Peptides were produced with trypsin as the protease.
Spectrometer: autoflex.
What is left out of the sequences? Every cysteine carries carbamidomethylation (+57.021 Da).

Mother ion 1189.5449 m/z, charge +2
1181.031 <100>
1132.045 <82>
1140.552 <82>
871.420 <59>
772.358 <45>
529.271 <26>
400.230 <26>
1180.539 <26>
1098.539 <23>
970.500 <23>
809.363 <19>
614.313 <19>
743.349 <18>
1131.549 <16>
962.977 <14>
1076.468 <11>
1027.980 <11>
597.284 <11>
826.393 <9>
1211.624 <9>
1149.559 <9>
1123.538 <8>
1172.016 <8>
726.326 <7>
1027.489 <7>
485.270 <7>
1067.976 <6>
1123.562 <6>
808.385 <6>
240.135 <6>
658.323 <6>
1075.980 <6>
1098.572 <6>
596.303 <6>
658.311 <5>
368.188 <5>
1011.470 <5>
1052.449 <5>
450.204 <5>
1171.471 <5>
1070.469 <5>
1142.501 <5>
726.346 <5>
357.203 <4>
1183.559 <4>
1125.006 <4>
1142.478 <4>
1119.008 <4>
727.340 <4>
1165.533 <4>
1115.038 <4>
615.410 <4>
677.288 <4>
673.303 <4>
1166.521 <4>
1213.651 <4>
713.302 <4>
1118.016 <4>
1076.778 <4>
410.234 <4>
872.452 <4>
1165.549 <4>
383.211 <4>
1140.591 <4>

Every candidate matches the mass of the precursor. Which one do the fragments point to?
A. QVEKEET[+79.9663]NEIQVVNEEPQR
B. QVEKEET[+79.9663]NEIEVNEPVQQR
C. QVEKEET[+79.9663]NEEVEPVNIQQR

(A)

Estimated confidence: confident
Fragment assignments: y3-NH3+ 383.21; y3+ 400.23; b4+ 485.27; y4+ 529.27; b5-H2O+ 596.30; b5-NH3+ 597.28; b5+ 614.31; y5+ 658.31; b6-NH3+ 726.33; b6+ 743.35; y6+ 772.36; y13-H2O++ 809.36; b7-H3PO4+ 826.39; y7+ 871.42; y8+ 970.50; y16++ 1011.47; y17++ 1075.98; y9+ 1098.54; precursor-H3PO4++ 1140.55; precursor-H2O++ 1180.54; precursor-NH3++ 1181.03; y10+ 1211.62